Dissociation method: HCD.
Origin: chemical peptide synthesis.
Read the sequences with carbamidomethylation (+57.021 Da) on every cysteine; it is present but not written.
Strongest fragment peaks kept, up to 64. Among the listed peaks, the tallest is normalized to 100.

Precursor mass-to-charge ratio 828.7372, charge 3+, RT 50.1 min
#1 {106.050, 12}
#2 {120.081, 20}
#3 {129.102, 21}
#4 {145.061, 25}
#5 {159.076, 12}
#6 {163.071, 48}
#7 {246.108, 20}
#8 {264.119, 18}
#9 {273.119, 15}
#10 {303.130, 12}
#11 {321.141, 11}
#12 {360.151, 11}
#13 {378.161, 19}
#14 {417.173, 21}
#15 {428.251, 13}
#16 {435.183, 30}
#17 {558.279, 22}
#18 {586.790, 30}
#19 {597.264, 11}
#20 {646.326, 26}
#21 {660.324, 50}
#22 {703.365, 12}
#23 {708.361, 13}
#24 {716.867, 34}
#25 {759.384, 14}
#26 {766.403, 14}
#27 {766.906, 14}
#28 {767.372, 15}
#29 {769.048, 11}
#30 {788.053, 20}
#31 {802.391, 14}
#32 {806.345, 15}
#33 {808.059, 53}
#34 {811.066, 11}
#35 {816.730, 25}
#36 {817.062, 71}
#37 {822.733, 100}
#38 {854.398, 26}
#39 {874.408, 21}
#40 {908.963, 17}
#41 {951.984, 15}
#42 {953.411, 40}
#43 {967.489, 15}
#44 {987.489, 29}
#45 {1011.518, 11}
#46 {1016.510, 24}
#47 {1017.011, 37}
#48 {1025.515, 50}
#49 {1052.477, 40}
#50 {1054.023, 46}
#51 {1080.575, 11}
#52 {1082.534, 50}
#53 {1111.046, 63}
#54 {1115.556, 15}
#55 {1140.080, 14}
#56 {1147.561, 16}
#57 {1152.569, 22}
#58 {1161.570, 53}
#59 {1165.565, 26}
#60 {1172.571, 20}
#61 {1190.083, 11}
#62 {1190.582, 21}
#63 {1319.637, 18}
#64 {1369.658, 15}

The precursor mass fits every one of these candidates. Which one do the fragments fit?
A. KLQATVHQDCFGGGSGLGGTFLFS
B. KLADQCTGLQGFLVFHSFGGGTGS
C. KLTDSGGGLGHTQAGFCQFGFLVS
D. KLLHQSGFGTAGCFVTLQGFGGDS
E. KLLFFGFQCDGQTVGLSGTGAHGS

Choose B, KLADQCTGLQGFLVFHSFGGGTGS. Counting the matched b and y ions gives 2 for A, 29 for B, 2 for C, 3 for D and 4 for E.

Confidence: near certain
Ion assignments:
y1: 106.050
F immonium: 120.081
y2-H2O: 145.061
internal TG: 159.076
y2: 163.071
y3-H2O: 246.108
y3: 264.119
internal GGGT: 273.119
y4-H2O: 303.130
y4: 321.141
y5-H2O: 360.151
y5: 378.161
y6-H2O: 417.173
b4: 428.251
y6: 435.183
b10²⁺: 558.279
b11²⁺: 586.790
b12²⁺: 660.324
b13²⁺: 716.867
b14²⁺: 766.403
b14²⁺+i: 766.906
y9: 806.345
parent-H2O³⁺: 822.733
b8: 874.408
b17²⁺: 951.984
y10: 953.411
b9: 987.489
b18-H2O²⁺: 1016.510
b18-NH3²⁺: 1017.011
b18²⁺: 1025.515
y11: 1052.477
b19²⁺: 1054.023
b20²⁺: 1082.534
b21²⁺: 1111.046
b10: 1115.556
y12-H2O: 1147.561
b22-H2O²⁺: 1152.569
b22²⁺: 1161.570
y12: 1165.565
b11: 1172.571
b23²⁺: 1190.083
b23²⁺+i: 1190.582
b12: 1319.637
y14: 1369.658